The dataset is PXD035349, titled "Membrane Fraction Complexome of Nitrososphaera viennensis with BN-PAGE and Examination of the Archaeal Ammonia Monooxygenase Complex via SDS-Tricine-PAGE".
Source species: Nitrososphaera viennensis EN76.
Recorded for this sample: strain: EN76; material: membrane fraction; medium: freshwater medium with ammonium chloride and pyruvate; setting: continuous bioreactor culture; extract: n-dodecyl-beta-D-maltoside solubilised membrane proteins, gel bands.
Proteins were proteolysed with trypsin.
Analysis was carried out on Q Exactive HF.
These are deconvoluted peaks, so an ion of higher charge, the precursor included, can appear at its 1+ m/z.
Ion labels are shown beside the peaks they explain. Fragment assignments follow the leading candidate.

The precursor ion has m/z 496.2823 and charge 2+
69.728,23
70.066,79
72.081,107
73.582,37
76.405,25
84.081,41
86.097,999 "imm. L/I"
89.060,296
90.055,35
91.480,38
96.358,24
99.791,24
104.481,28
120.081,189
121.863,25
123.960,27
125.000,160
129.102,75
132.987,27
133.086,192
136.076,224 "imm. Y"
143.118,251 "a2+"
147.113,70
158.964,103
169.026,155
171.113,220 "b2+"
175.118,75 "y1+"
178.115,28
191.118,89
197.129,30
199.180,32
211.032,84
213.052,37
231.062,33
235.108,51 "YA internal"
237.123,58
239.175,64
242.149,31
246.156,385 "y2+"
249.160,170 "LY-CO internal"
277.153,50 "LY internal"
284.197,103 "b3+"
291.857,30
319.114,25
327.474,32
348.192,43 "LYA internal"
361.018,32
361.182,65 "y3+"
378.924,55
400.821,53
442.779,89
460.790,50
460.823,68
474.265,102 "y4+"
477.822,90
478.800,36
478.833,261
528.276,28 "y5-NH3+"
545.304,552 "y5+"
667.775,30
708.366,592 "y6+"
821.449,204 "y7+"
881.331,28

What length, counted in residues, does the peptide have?
Residue count: 9.

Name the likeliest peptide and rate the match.
GLLYALDAR
Posterior probability: 0.99
Could also be: none

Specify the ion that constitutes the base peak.
m/z 86.097 is identified as imm. L/I, representing the immonium ion of leucine or isoleucine.